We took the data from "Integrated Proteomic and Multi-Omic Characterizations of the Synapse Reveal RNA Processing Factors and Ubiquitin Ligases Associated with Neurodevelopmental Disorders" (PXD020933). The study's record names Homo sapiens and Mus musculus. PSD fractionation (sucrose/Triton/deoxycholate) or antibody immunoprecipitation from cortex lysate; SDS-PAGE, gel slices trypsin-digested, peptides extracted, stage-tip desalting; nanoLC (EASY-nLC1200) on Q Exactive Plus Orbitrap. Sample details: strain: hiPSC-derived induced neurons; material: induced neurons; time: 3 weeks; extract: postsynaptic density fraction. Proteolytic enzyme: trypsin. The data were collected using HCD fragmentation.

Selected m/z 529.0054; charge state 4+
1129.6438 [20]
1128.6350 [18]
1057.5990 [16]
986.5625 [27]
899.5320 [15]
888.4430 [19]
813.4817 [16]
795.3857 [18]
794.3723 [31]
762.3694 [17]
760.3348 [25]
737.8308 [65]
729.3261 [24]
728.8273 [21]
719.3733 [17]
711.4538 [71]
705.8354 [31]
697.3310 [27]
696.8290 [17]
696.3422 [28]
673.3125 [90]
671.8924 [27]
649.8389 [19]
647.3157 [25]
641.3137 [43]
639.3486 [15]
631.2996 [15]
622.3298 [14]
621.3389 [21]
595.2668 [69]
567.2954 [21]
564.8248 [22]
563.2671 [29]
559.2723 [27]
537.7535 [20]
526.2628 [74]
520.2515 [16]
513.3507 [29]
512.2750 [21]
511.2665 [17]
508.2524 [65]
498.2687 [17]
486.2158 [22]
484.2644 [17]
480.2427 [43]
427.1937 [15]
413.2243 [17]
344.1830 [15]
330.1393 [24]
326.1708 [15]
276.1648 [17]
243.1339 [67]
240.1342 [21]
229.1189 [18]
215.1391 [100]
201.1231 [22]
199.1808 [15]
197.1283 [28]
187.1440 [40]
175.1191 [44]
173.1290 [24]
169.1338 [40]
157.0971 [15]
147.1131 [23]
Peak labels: 175.1191: y1 +R, 276.1648: y2 +T, 413.2243: y3 +H, 484.2644: y4 +A, 631.2996: y5 +M[+15.9949], 760.3348: y6 +E, 888.4430: y7 +K, 480.2427: y8 2+ +A, 537.7535: y9 2+ +D, 595.2668: y10 2+ +D, 673.3125: y12 2+ +GV, 737.8308: y13 2+ +E, 794.3723: y14 2+ +I, 330.1393: b4, 427.1937: b5 +P, 526.2628: b6 +V, 639.3486: b7 +I, 696.3422: y6-CH4SO, 563.2671: y10-CH4SO 2+, 641.3137: y12-CH4SO 2+, 705.8354: y13-CH4SO 2+, 728.8273: y13-H2O 2+, 729.3261: y13-NH3 2+, 508.2524: b6-H2O, 621.3389: b7-H2O, 622.3298: b7-NH3, 498.2687: a6
Candidate: QGGSPVIEGVDDAKEM[+15.9949]AHTR
Match probability: 99%
Monoisotopic mass: 2111.9906 Da; Error: +0.9 ppm; Share of listed intensity explained: 48%; Bonds covered: 15 of 19; Taxon: Homo sapiens; Neutral mass: 2111.992 Da; Residues whose order the peaks leave open: Q1-S4, G9-V10